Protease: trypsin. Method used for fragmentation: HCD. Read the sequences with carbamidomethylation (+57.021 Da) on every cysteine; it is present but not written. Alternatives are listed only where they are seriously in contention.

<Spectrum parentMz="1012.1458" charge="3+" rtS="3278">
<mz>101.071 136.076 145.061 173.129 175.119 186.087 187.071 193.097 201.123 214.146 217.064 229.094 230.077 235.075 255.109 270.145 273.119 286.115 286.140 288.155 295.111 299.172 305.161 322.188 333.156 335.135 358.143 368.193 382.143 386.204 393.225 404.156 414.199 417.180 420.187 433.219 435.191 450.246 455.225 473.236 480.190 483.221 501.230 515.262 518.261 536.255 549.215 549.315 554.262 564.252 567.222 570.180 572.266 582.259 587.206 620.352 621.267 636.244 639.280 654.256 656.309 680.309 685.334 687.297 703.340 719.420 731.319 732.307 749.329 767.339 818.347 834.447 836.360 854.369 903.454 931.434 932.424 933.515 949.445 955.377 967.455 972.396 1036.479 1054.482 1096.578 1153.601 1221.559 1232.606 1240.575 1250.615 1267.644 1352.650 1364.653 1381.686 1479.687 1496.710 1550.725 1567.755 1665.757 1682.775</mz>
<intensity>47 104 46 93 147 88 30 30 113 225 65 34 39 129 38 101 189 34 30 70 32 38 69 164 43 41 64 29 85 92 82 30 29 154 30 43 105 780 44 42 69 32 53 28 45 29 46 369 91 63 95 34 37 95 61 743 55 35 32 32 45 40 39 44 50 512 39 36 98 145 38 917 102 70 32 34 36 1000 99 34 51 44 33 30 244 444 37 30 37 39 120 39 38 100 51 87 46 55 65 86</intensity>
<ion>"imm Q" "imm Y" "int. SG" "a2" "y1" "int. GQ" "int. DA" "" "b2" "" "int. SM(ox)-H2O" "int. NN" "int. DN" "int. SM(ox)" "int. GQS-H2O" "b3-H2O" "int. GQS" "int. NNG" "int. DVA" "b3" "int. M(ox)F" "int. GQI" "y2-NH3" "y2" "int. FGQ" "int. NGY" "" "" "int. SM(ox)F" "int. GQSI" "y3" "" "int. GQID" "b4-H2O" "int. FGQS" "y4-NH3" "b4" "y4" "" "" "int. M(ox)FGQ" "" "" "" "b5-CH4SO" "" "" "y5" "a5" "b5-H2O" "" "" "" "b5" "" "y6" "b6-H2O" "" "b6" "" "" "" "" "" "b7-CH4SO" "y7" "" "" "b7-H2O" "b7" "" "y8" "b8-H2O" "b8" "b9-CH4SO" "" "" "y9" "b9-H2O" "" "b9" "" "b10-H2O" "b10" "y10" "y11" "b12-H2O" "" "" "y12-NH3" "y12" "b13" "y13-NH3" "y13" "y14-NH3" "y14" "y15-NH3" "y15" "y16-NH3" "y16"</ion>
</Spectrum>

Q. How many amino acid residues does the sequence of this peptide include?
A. It contains 29 residues.

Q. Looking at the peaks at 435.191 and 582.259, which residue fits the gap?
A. The difference is 147.068, which corresponds to phenylalanine (F), residue mass 147.068.

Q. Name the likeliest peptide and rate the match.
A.
#1 SLSM(ox)FGQSISGQIDADNNGYVDVAVGAFR, probability 99%